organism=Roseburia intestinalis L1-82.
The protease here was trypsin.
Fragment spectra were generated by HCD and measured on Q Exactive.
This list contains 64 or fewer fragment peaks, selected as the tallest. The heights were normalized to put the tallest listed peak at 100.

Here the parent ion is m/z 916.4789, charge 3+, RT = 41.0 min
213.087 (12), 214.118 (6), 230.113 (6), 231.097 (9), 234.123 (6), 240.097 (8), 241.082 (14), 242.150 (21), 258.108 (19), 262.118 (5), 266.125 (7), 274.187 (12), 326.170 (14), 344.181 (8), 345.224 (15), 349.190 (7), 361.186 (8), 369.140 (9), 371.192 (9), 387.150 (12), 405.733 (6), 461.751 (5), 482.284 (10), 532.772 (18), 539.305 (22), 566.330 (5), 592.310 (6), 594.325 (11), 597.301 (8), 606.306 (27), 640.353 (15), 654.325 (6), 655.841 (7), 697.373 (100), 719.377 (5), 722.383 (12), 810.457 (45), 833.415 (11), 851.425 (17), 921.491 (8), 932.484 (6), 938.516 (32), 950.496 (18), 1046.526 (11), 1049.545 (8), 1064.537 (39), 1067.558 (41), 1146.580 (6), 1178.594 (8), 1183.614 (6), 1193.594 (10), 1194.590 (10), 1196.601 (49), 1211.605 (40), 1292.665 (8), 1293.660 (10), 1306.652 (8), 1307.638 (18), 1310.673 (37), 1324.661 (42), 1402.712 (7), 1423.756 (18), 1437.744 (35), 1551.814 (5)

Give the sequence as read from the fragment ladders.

Precursor neutral mass is 2746.415 Da (m/z 916.4789, charge state 3+).

For the y series, read from the C-terminus and start from water plus a proton (19.018):
y2 274.187: +255.169 = a gap (could be R + V, in either order)
y3 345.224: +71.037 = A
y4 482.284: +137.060 = H
y5 539.305: +57.021 = G
y6 640.353: +101.048 = T
y7 697.373: +57.020 = G
y8 810.457: +113.084 = L/I
y9 938.516: +128.059 = Q
y10 1067.558: +129.042 = E
y11 1196.601: +129.043 = E
y12 1324.661: +128.060 = Q
y13 1437.744: +113.083 = L/I
Going from the last y ion to the whole peptide (MH+): 1309.68 = residues left unassigned

b ladder, starting at 1.007 for a proton, read from the N-terminus:
b2 231.097: +230.090 = a gap (could be E + T, or M + V, in either order)
b3 344.181: +113.084 = L/I
b5 594.325: +250.144 = a gap (could be H + L/I, in either order)
b6 722.383: +128.058 = Q
b7 851.425: +129.042 = E
b8 950.496: +99.071 = V
b9 1064.537: +114.041 = N
b10 1211.605: +147.068 = F
b11 1310.673: +99.068 = V
b12 1423.756: +113.083 = L/I
b13 1551.814: +128.058 = Q

Result: {230.090}L{250.144}QEVNFVLQEEQLGTGHA{255.169}, incomplete where a mass is shown. Each L may be isoleucine.

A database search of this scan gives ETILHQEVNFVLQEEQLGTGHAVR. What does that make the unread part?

230.090: ET, 230.090 by calculation
250.144: LH, 250.143 by calculation
255.169: VR, 255.170 by calculation
The peptide's calculated mass is 2746.404 Da.

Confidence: firm, 99%
Interpreted peaks:
213.087,b2-18
214.118,int VN
230.113,int QE-28
231.097,b2
234.123,int NF-28
240.097,int QE-18
242.150,int LQ
258.108,int QE
262.118,int NF
266.125,int HQ
274.187,y2
326.170,b3-18
344.181,b3
345.224,y3
349.190,y7^2+
361.186,int VNF
369.140,int QEE-18
371.192,int LQE
387.150,int QEE
405.733,y8^2+
482.284,y4
532.772,b9^2+
539.305,y5
566.330,a5
594.325,b5
597.301,b10-18^2+
606.306,b10^2+
640.353,y6
654.325,y12-17^2+
655.841,b11^2+
697.373,y7
719.377,y13^2+
722.383,b6
810.457,y8
833.415,b7-18
851.425,b7
921.491,y9-17
932.484,b8-18
938.516,y9
950.496,b8
1046.526,b9-18
1049.545,y10-18
1064.537,b9
1067.558,y10
1178.594,y11-18
1183.614,a10
1193.594,b10-18
1194.590,b10-18 13C
1196.601,y11
1211.605,b10
1292.665,b11-18
1293.660,b11-18 13C
1306.652,y12-18
1307.638,y12-17
1310.673,b11
1324.661,y12
1423.756,b12
1437.744,y13
1551.814,b13